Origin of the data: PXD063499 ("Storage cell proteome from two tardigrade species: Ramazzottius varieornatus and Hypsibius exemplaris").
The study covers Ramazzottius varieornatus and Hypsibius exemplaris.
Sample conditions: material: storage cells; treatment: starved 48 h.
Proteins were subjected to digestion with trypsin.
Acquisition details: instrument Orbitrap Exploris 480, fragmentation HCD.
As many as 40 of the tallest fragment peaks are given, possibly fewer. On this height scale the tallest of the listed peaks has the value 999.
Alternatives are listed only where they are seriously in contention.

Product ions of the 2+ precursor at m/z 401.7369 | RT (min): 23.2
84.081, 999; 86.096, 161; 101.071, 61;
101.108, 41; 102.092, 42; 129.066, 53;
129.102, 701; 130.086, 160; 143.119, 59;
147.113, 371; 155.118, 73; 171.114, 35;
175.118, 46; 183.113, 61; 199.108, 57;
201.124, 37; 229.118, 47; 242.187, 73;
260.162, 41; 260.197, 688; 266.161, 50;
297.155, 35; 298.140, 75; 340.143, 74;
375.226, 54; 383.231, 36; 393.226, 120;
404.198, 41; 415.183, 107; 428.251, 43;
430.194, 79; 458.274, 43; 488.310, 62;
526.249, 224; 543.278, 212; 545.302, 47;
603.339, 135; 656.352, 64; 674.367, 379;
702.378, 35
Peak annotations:
84.081: imm(K-NH3)
86.096: imm(L/I)
101.108: a(1)
129.102: y(1)-H2O
130.086: y(1)-NH3
147.113: y(1)
183.113: b(2)-NH3
201.124: internal DI-CO
229.118: internal DI
242.187: y(2)-H2O
260.197: y(2)
297.155: b(3)-H2O
298.140: b(3)-NH3
375.226: y(3)
393.226: prec-NH3++
415.183: internal ADID
428.251: b(4)
488.310: y(4)
526.249: b(5)-NH3
543.278: b(5)
603.339: y(5)
656.352: b(6)
674.367: y(6)
Candidate sequences:
- KADIDLK: 0.99
Modified residues: none | Explained intensity: 85% | Cleavages seen: 6 of 6 | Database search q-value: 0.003 | Precursor neutral mass: 801.459 Da